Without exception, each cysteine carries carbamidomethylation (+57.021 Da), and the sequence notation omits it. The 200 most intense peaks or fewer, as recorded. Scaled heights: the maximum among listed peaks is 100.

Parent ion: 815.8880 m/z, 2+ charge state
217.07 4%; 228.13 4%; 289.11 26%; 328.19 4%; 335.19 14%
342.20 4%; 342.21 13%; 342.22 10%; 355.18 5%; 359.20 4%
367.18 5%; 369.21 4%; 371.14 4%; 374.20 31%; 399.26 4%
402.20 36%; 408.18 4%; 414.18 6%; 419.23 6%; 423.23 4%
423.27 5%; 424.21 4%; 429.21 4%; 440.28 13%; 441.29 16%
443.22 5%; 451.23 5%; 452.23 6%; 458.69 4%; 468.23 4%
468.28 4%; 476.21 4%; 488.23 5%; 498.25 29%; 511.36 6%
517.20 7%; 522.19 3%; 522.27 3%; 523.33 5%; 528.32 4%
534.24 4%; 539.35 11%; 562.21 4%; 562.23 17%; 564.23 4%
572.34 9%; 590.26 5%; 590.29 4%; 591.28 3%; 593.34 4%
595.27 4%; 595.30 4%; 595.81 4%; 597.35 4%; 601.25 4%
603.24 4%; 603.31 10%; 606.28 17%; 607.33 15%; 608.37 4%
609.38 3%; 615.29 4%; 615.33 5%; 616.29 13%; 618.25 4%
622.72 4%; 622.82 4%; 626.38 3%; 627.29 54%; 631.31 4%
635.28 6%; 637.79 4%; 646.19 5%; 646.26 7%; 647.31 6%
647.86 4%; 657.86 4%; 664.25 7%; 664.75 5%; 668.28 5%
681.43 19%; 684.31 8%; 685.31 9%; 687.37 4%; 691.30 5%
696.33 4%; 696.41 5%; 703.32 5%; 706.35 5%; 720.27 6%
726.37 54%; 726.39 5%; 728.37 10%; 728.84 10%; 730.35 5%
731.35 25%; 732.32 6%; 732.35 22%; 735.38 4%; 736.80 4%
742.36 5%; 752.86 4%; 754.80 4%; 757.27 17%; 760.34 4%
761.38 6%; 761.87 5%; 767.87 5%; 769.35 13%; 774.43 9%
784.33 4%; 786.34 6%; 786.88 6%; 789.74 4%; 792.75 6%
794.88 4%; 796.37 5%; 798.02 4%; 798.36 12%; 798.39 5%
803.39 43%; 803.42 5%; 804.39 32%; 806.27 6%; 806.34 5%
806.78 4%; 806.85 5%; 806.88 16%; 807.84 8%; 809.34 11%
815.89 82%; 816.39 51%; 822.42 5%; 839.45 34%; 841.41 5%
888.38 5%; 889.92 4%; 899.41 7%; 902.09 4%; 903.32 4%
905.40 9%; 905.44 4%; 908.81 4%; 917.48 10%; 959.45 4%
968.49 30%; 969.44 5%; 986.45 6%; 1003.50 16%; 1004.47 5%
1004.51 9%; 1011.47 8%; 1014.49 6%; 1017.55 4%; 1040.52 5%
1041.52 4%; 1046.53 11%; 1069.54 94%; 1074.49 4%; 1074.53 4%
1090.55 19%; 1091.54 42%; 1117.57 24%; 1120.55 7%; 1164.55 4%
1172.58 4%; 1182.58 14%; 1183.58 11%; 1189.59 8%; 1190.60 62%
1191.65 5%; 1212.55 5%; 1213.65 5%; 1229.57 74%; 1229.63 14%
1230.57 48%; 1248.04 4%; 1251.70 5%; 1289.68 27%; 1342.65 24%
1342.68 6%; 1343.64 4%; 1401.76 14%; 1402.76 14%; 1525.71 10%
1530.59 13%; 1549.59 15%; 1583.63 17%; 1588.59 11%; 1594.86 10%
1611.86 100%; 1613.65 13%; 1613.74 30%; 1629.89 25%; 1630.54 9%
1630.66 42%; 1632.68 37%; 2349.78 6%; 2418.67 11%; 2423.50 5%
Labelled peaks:
ion	m/z
b3	289.11
y3	335.19
internal EIV	342.20
a4	374.20
b4	402.20
y4	498.25
a5	534.24
b5	562.23
y10-H2O++	606.28
y10++	615.29
y5	627.29
b6-NH3	646.26
y6	726.37
y12++	728.84
prec-H2O++	806.88
prec++	815.89
prec++ 13C	816.39
y7-NH3	822.42
y7	839.45
b8-NH3	888.38
b8	905.40
y8	968.49
b9-H2O	986.45
b9	1004.47
y9	1069.54
y10-NH3	1212.55
y10	1229.57
y10 13C	1230.57
y11	1342.65
y13-H2O	1525.71
Leading candidate: SSNLCTEIVEYTSK
Match confidence: 99%
Competing matches: none in contention
PTMs: only the fixed ones
Theoretical neutral mass: 1629.7556 Da
Explained intensity: 35%
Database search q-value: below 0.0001
Further peaks fit a co-eluting peptide: VQIVVSSIAENDNLK (2+, m/z 814.95): b2 228.13, b4 440.28, b5 539.35, y5 603.31, b6 626.38, y6 732.35, y7 803.39, y9 1003.50, y11 1189.59, y13 1401.76

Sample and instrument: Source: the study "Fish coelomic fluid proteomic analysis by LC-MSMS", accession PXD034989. Proteolysis was carried out with trypsin. For these measurements the instrument was timsTOF Pro.